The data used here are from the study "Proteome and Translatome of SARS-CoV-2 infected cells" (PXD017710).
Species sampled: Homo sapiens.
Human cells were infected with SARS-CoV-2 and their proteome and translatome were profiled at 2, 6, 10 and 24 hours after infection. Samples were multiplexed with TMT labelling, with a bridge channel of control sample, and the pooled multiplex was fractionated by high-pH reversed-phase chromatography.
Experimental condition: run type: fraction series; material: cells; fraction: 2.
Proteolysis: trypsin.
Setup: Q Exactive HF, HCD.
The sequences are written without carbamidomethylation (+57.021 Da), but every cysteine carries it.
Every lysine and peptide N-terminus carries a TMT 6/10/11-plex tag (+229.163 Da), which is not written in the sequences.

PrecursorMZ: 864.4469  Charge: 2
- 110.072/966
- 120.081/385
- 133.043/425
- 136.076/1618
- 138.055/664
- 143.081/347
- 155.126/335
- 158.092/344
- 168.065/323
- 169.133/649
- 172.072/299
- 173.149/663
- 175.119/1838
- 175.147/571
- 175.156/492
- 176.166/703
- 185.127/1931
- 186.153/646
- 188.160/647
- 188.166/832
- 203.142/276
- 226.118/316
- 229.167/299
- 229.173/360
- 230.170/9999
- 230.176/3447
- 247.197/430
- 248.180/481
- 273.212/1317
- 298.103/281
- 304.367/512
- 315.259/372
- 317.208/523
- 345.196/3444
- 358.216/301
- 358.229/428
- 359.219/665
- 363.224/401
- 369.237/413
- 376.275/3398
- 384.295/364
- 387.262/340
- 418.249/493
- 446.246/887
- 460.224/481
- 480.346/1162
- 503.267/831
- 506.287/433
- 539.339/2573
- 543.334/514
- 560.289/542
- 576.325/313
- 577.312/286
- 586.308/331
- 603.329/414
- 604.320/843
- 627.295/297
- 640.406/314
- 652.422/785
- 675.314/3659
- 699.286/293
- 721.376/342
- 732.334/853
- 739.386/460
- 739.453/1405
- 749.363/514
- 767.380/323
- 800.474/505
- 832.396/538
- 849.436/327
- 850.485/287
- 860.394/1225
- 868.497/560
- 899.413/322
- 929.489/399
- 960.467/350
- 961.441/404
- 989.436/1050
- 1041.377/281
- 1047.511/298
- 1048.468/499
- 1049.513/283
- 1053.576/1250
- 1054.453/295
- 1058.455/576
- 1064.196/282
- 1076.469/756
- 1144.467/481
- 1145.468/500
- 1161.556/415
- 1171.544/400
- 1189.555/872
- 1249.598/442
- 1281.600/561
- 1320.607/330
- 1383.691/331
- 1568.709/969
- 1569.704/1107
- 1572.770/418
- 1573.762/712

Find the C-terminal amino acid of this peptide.
K (lysine).

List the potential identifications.
DTGGDGQESLYK
Confidence in the match: 99%
Other contenders: none close

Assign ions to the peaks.
376.275 y1 +K, 539.339 y2 +Y, 652.422 y3 +L, 739.453 y4 +S, 868.497 y5 +E, 1053.576 y7 +GQ, 1383.691 y11, 345.196 b1 +D, 446.246 b2 +T, 503.267 b3 +G, 560.289 b4 +G, 675.314 b5 +D, 732.334 b6 +G, 860.394 b7 +Q, 989.436 b8 +E, 1076.469 b9 +S, 1189.555 b10 +L, 850.485 y5-H2O, 1058.455 b9-H2O, 1171.544 b10-H2O, 418.249 a2, 832.396 a7, 961.441 a8, 1048.468 a9, 1161.556 a10, 136.076 Imm-Y, 230.170 whole tag

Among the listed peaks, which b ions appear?
b1, b2, b3, b4, b5, b6, b7, b8, b9 and b10.

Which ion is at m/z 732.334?
The m/z 732.334 peak is b6, meaning the first 6 residues (DTGGDG), charge 1+.